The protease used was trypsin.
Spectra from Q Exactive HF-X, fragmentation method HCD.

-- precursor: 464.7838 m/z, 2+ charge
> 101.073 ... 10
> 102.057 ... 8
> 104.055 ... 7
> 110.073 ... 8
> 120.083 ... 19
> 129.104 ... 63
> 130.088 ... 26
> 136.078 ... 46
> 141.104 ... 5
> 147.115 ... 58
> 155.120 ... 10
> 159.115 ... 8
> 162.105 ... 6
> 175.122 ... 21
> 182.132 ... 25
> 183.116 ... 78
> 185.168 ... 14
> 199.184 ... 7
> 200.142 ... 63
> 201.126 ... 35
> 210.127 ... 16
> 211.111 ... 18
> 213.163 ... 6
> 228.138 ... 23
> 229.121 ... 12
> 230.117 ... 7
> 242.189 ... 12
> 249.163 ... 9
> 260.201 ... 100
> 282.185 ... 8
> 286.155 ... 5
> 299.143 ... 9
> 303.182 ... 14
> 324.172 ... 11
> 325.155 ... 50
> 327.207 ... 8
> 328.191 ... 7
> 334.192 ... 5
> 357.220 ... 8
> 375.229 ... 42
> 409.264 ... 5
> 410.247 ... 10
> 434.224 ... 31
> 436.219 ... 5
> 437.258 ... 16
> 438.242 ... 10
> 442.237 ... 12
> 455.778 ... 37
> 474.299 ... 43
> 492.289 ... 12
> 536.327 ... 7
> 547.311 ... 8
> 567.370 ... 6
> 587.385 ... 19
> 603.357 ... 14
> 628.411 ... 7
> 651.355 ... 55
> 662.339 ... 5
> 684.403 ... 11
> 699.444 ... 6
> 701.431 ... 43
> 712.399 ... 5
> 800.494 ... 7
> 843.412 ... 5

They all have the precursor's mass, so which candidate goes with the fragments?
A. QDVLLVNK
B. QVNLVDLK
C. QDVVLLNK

B, peptide QVNLVDLK. Count of matched b and y ions: 2 for A, 8 for B and 3 for C.

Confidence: 99%
Peak labels: [(101.073, "a1"), (129.104, "y1-H2O"), (130.088, "y1-NH3"), (147.115, "y1"), (185.168, "internal LV-CO"), (200.142, "a2"), (201.126, "internal DL-CO"), (210.127, "b2-H2O"), (211.111, "b2-NH3"), (213.163, "internal LV"), (228.138, "b2"), (229.121, "internal DL"), (242.189, "y2-H2O"), (260.201, "y2"), (324.172, "b3-H2O"), (325.155, "b3-NH3"), (327.207, "internal VNL"), (328.191, "internal LVD"), (357.220, "y3-H2O"), (375.229, "y3"), (437.258, "b4-H2O"), (438.242, "b4-NH3"), (442.237, "internal NLVD"), (455.778, "parent-H2O²⁺"), (474.299, "y4"), (536.327, "b5-H2O"), (587.385, "y5"), (651.355, "b6-H2O"), (684.403, "y6-NH3"), (701.431, "y6"), (800.494, "y7")]